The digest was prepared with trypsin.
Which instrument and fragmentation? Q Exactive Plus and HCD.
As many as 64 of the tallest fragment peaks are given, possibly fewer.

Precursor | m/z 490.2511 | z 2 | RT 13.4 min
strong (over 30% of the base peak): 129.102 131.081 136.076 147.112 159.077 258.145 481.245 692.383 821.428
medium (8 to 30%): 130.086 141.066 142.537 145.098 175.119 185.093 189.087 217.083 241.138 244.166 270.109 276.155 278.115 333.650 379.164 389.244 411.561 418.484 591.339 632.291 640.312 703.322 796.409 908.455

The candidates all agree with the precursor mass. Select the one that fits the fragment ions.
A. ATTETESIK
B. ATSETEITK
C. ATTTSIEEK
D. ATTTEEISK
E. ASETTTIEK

E, namely ASETTTIEK. A count of matched b and y ions gives 2 for A, 3 for B, 3 for C, 2 for D and 8 for E.

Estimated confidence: 0.99
Identified fragments: y6 (692.383); y7 (821.428); b2 (159.077); p-H2O++ (481.245); a2 (131.081); y1-H2O (129.102); y2-H2O (258.145); y1 (147.112); y2 (276.155); SE internal (217.083); b3-H2O (270.109); b2-H2O (141.066); y5 (591.339); y8 (908.455); y1-NH3 (130.086); y3 (389.244); SE-CO internal (189.087)